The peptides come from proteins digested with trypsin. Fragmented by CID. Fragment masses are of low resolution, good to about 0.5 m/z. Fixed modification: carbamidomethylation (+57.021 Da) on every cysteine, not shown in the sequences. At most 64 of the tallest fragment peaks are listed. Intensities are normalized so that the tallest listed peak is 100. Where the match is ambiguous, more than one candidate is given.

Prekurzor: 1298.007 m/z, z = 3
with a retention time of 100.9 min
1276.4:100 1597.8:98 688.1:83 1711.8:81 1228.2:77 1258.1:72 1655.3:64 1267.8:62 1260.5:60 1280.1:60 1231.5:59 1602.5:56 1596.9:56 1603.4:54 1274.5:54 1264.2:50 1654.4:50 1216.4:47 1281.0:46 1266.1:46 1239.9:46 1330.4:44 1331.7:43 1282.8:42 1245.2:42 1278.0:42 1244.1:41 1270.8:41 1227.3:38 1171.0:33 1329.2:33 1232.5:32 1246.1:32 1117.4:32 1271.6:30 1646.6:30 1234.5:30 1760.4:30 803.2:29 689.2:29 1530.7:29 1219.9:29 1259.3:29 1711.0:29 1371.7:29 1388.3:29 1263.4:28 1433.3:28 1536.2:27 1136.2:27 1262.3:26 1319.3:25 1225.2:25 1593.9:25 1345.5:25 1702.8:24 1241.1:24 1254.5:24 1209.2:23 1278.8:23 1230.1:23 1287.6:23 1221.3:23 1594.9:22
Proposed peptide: SLGNVIDPLDVIHGVSLQGLYDQLLNSNLDPSEVEK via the M+1 peak, 75%
Peak annotations: y6+ = 688.1; y6+ M+1 = 689.2; y7+ = 803.2; y10+ = 1117.4; y11+ = 1231.5; y11+ M+1 = 1232.5; b24++ = 1274.5; y24-H2O++ = 1319.3; y29++ = 1596.9; b30++ = 1602.5; y30++ = 1654.4; y31++ = 1711.0; y32++ = 1760.4